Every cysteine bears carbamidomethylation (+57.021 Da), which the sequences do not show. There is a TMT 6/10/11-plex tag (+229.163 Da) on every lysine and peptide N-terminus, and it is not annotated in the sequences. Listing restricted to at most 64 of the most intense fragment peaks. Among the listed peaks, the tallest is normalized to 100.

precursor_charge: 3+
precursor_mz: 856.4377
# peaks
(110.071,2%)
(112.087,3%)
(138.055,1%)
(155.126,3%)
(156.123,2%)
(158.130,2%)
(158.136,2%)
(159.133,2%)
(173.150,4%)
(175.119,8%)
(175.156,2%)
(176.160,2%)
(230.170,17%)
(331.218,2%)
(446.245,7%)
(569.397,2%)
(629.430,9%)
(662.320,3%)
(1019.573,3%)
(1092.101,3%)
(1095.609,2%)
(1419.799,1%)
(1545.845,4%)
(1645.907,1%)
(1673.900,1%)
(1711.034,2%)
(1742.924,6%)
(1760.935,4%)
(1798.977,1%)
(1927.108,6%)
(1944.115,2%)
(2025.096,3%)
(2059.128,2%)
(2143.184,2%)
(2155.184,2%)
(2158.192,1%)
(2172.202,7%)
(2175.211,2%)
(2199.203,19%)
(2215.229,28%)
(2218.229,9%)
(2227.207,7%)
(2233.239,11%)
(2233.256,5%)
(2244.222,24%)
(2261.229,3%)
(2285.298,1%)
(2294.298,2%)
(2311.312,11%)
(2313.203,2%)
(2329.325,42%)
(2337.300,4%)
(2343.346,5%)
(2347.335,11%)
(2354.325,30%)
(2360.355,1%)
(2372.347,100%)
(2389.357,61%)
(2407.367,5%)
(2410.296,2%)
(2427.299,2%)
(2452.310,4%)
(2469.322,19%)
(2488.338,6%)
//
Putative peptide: TDSEKPFRGS[Phospho]QS[Phospho]PKR (probable)
PTMs: phosphorylation on S10 and phosphorylation on S12 | Elemental formula: C96[13C]12H180N27[15N]3O37P2 | Precursor error: -0.1 ppm | Explained intensity: 11% | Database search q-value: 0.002 | Source protein: Thyroid hormone receptor-associated protein 3 (THRAP3, Q9Y2W1) | Protein positions: 397-411 | Order taken from the database: S3-E4, P6-R8, G9-S12, P13-K14
Peak assignments: immonium R-NH3 = 112.09 | y1 = 175.12 | whole tag = 230.17 | b1 = 331.22 | b2 = 446.25 | y3 = 629.43 | b4 = 662.32 | b5 = 1019.57 | b8 = 1419.80 | b10-H3PO4 = 1545.85 | b11-H3PO4 = 1673.90

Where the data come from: The sample comes from Homo sapiens. Conditions of this sample: strain: iPSC line with NKX2-1 GFP and SFTPC tdTomato reporters; material: iPSC-derived alveolar epithelial type 2 cells; genotype: doxycycline-inducible KRAS G12D in AAVS1; extract: phosphopeptide enrichment; tmt mix: doxycycline vs vehicle. The digest was prepared with trypsin. Run on Q Exactive HF-X. Charge deconvolution was applied to those fragments whose charge was readable.